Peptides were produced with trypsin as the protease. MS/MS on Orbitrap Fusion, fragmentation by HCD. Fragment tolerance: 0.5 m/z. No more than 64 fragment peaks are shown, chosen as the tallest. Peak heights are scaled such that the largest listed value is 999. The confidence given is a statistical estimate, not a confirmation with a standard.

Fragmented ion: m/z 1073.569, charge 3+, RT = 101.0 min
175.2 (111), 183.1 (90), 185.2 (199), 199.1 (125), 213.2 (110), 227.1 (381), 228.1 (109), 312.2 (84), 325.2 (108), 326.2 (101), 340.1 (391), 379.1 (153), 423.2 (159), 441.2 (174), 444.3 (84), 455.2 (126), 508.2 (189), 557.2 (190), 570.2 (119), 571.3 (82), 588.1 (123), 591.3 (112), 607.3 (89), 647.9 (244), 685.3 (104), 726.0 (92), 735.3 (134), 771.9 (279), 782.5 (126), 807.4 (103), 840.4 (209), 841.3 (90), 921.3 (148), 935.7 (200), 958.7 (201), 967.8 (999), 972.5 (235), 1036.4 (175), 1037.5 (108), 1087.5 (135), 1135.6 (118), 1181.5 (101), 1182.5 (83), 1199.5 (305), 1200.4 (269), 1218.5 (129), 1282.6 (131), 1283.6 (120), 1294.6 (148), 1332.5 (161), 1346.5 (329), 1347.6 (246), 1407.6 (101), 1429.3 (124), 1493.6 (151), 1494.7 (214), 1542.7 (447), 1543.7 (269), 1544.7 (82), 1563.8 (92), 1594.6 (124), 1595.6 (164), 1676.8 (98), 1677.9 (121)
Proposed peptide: LLK(+42.01)EWQPDEIIVGLPLNMDGTEQPLTAR (tentative, 45%) or (+42.01)-LLKEWQPDEIIVGLPLNMDGTEQPLTAR (speculative, 10%)
The peaks do not settle the modification site.
Measured neutral mass: 3217.685 Da
Explained peaks for the first candidate: 1542.7 is y14, 227.1 is b2, 771.9 is y14++, 1543.7 is y14 iso1, 647.9 is b10++, 972.5 is y9, 840.4 is b6, 557.2 is y5, 508.2 is b4-H2O, 1332.5 is y12, 1294.6 is b10, 1087.5 is y10, 1218.5 is y11, 782.5 is b13++, 199.1 is a2 or b3++, 1677.9 is b14 iso1, 591.3 is b9++, 175.2 is y1, 685.3 is y6, 1407.6 is b11, 1181.5 is b9, 1676.8 is b14, 1563.8 is b13, 841.3 is b6 iso1, 1182.5 is b9 iso1